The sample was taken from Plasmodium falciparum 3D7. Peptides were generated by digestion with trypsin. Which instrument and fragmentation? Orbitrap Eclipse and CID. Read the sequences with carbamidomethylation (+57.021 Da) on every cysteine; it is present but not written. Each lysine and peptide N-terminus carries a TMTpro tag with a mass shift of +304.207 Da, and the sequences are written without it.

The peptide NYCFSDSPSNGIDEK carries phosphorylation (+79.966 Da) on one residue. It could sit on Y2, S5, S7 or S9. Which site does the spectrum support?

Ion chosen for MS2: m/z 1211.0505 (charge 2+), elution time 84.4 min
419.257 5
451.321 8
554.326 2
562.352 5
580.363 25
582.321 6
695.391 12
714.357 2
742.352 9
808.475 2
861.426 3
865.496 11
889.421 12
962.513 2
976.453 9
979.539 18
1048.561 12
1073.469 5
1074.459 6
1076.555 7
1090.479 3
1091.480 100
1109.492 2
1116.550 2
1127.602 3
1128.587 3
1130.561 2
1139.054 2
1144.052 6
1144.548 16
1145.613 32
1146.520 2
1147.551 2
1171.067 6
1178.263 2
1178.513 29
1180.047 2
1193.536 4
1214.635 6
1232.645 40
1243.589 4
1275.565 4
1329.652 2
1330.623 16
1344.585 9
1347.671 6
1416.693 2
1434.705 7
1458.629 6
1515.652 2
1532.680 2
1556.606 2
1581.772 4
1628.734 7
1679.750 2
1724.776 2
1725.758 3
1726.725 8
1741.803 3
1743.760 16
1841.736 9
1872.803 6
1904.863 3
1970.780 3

S9 is the modified position, so the peptide reads NYCFSDSPS[+79.9663]NGIDEK. Agreement with b7+ at 1178.513, y8+ at 1243.589 and b8+ at 1275.565 is found for S9 but not for S7. The evidence from b6+ at 1091.480, b7+ at 1178.513 and y9+ at 1330.623 fits S9 and not S5. b6+ at 1091.480, b7+ at 1178.513 and y9+ at 1330.623 can be explained by S9 but not by Y2.

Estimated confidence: 0.99
Labelled peaks: y1+ (451.321) | y2+ (580.363) | y3+ (695.391) | y4+ (808.475) | y5+ (865.496) | y6+ (979.539) | y8+ (1243.589) | y9+ (1330.623) | y11+ (1532.680) | y12+ (1679.750) | b1+ (419.257) | b2+ (582.321) | b3+ (742.352) | b4+ (889.421) | b5+ (976.453) | b6+ (1091.480) | b7+ (1178.513) | b8+ (1275.565) | b10+ (1556.606) | b12+ (1726.725) | b13+ (1841.736) | b14+ (1970.780) | y2-H2O+ (562.352) | y6-NH3+ (962.513) | y7-H3PO4+ (1048.561) | y8-H3PO4+ (1145.613) | y9-H3PO4+ (1232.645) | y10-H3PO4+ (1347.671) | y11-H3PO4+ (1434.705) | y12-H3PO4+ (1581.772) | y13-H3PO4+ (1741.803) | y14-H3PO4+ (1904.863) | b6-H2O+ (1073.469) | b6-NH3+ (1074.459) | b9-H3PO4+ (1344.585) | b10-H3PO4+ (1458.629) | b11-H3PO4+ (1515.652) | b12-H3PO4+ (1628.734) | b13-H3PO4+ (1743.760) | b14-H3PO4+ (1872.803) | a2+ (554.326) | a3+ (714.357) | a4+ (861.426)